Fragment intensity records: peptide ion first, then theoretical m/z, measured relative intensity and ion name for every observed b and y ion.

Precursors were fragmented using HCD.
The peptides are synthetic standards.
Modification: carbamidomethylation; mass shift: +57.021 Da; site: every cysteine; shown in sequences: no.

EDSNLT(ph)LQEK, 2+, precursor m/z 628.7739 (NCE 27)
147.113: 79 y1
245.077: 48 b2
276.155: 65 y2
332.109: 13 b3
404.214: 84 y3
446.152: 15 b4
506.739: 18 y8^2+
517.298: 79 y4
559.236: 12 b5
698.312: 100 y5
811.396: 60 y6
925.439: 31 y7
1012.471: 82 y8
1127.498: 11 y9

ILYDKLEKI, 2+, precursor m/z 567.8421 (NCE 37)
132.102: 16 y1
227.175: 47 b2
260.197: 33 y2
389.239: 20 y3
454.758: 16 y7^2+
502.324: 9 y4
505.266: 5 b4
511.300: 11 y8^2+
630.419: 27 y5
633.361: 31 b5
745.445: 27 y6
746.445: 19 b6
875.487: 5 b7
908.509: 100 y7
1021.593: 40 y8

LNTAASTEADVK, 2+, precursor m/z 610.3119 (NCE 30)
147.113: 12 y1
228.134: 71 b2
246.181: 30 y2
329.182: 25 b3
361.208: 8 y3
400.219: 5 b4
432.245: 14 y4
471.256: 3 b5
496.748: 2 y10^2+
553.770: 3 y11^2+
558.288: 2 b6
561.288: 10 y5
662.336: 19 y6
749.368: 68 y7
820.405: 100 y8
891.442: 56 y9
992.490: 71 y10
1106.532: 11 y11

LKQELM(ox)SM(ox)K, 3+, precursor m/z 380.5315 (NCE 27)
147.113: 28 y1
242.186: 12 b2
250.147: 5 b4^2+
264.611: 4 y4^2+
294.148: 12 y2
306.689: 4 b5^2+
321.153: 5 y5^2+
370.245: 8 b3
381.180: 100 y3
423.723: 5 b7^2+
499.287: 24 b4
513.752: 51 y8^2+
528.216: 37 y4
612.372: 7 b5
641.300: 6 y5
770.342: 6 y6
898.401: 5 y7